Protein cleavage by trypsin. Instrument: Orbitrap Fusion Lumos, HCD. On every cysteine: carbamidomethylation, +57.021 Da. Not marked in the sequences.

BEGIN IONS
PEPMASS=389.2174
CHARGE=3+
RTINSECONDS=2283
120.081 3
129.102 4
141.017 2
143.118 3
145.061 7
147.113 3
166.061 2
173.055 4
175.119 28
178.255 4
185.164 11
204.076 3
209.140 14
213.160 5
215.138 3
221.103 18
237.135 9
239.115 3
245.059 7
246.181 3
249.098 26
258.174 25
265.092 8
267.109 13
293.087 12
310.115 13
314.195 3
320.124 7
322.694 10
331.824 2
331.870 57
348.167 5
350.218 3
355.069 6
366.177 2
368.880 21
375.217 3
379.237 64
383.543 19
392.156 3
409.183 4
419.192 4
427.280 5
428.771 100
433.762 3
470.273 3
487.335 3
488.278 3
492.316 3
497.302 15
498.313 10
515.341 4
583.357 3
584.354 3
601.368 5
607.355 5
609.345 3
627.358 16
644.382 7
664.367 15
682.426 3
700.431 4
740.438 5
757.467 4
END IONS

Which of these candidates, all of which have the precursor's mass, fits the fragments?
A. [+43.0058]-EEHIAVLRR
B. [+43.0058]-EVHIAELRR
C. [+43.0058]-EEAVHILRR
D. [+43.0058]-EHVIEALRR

D fits best. Counting the matched b and y ions gives 3 for A, 8 for B, 3 for C and 12 for D.

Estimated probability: 0.90
Peak labels:
mz,ion
145.061,a1
173.055,b1
175.119,y1
185.164,internal VI-28
209.140,internal HV-28
213.160,internal VI
237.135,internal HV
258.174,y4^2
310.115,b2
314.195,y2-17
322.694,y5^2
331.870,y8^3
350.218,internal HVI
379.237,y6^2
383.543,parent-17^3
409.183,b3
427.280,y3-17
428.771,y7^2
470.273,internal EALR
497.302,y8^2
498.313,y4-17
515.341,y4
627.358,y5-17
644.382,y5
740.438,y6-17
757.467,y6